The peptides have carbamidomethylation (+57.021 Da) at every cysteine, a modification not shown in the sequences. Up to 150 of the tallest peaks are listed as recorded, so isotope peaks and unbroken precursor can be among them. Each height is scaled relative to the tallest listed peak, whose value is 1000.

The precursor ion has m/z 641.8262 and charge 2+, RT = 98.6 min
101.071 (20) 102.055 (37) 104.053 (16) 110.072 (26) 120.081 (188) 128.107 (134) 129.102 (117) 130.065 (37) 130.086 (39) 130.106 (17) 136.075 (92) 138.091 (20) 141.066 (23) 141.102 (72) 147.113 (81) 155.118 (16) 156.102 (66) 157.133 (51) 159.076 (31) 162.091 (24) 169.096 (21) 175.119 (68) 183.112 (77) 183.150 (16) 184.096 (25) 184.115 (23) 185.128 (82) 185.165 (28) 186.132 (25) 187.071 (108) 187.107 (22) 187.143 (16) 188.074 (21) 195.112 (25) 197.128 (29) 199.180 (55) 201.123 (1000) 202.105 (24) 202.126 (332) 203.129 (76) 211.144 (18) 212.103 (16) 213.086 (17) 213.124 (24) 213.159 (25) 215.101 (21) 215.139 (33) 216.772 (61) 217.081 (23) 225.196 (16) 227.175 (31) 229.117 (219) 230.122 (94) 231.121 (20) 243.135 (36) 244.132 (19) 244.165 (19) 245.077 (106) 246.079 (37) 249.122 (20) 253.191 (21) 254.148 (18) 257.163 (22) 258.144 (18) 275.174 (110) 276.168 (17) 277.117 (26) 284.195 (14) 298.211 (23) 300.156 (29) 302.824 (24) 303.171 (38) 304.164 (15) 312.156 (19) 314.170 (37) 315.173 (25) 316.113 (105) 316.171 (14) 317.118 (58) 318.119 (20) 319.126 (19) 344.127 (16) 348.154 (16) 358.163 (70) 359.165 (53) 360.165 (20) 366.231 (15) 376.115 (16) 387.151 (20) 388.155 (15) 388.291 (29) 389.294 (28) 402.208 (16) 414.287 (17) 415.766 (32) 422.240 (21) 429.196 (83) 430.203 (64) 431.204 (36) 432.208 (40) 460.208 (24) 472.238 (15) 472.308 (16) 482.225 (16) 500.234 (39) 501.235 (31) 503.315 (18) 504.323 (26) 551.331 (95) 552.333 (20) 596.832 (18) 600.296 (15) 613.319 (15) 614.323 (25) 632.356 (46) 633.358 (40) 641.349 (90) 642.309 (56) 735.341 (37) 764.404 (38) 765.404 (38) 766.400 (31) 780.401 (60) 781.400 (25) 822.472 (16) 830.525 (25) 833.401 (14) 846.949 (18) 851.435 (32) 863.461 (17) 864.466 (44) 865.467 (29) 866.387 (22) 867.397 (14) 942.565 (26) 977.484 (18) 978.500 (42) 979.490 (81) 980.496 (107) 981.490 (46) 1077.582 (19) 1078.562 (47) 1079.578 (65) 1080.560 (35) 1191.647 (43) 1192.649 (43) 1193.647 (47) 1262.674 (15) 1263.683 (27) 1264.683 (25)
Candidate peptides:
#1 [+42.0106]-LFEAPNFFQK (prob. 0.75)
Fragment matches: {"101.071": "immonium Q", "102.055": "immonium E", "120.081": "immonium F", "128.107": "a1", "129.102": "y1-18", "130.086": "y1-17", "130.106": "y1-18 isotope", "147.113": "y1", "156.102": "b1", "257.163": "y2-18", "258.144": "y2-17", "275.174": "y2", "303.171": "b2", "422.240": "y3", "432.208": "b3", "482.225": "y8-17^2+", "600.296": "b5", "780.401": "y6", "781.400": "y6 isotope", "851.435": "y7", "980.496": "y8"}

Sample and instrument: Sampled organism(s): Mus musculus. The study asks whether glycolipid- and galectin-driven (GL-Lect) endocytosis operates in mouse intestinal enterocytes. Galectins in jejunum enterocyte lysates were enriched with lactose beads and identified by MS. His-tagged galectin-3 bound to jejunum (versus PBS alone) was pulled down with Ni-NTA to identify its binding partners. Sample details: strain: C57BL/6; material: jejunum enterocytes. Digestion of the proteins employed trypsin. For these spectra the fragmentation method was HCD.